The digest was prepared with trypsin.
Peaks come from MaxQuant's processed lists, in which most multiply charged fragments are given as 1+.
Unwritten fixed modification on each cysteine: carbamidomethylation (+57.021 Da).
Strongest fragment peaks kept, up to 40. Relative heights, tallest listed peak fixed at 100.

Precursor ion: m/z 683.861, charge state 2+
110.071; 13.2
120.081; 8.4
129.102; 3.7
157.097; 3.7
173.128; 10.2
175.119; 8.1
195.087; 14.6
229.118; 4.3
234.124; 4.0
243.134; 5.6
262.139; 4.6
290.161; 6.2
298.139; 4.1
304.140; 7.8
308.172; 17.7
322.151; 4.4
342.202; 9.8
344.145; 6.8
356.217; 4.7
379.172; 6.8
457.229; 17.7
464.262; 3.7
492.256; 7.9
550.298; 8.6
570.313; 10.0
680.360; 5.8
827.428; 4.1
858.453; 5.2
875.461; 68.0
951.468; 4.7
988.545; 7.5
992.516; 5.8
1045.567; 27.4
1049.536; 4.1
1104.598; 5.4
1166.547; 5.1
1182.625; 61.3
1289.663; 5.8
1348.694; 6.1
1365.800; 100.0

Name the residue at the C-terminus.
Residue: arginine (R).

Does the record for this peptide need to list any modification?
No, there is none to report.

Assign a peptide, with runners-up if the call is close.
SPHGIPIDFLDR
ID confidence: confident, 99%

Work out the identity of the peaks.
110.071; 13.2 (imm. H)
120.081; 8.4 (imm. F)
129.102; 3.7 (?)
157.097; 3.7 (a2)
173.128; 10.2 (?)
175.119; 8.1 (y1)
195.087; 14.6 (int HG)
229.118; 4.3 (int ID)
234.124; 4.0 (?)
243.134; 5.6 (?)
262.139; 4.6 (?)
290.161; 6.2 (?)
298.139; 4.1 (?)
304.140; 7.8 (b3-H2O)
308.172; 17.7 (int HGI)
322.151; 4.4 (b3)
342.202; 9.8 (?)
344.145; 6.8 (?)
356.217; 4.7 (?)
379.172; 6.8 (b4)
457.229; 17.7 (?)
464.262; 3.7 (a5)
492.256; 7.9 (b5)
550.298; 8.6 (y4)
570.313; 10.0 (?)
680.360; 5.8 (?)
827.428; 4.1 (?)
858.453; 5.2 (?)
875.461; 68.0 (y7)
951.468; 4.7 (?)
988.545; 7.5 (y8)
992.516; 5.8 (?)
1045.567; 27.4 (y9)
1049.536; 4.1 (?)
1104.598; 5.4 (?)
1166.547; 5.1 (?)
1182.625; 61.3 (y10)
1289.663; 5.8 (?)
1348.694; 6.1 (?)
1365.800; 100.0 (?)

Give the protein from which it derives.
RuvB-like helicase (LOC104234105, A0A1U7XG37, Nicotiana sylvestris), residues 339 to 350 (shared; other genes: 1).